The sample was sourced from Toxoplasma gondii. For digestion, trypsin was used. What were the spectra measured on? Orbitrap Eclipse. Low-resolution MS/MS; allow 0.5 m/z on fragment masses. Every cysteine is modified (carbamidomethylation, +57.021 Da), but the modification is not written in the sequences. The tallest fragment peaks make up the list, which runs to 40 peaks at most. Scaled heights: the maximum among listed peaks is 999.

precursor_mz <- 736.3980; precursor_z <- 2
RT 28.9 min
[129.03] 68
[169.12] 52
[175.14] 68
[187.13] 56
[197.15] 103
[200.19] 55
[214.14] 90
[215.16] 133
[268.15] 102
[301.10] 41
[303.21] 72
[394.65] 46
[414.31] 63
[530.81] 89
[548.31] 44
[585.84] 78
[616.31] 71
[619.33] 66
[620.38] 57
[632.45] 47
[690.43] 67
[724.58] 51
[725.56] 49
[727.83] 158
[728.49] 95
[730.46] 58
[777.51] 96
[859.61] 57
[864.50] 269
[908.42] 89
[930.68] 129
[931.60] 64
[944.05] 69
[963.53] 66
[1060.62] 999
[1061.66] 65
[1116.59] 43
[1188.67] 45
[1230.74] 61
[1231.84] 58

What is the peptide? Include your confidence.
QINSVAEVVKNDR
P(correct): 0.99
Could also be: n/a

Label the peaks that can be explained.
930.68 → y8
214.14 → a2
175.14 → y1
931.60 → y8 M+1
1230.74 → y11
730.46 → y6
1231.84 → y11 M+1
859.61 → y7
724.58 → b7-H2O
1116.59 → y10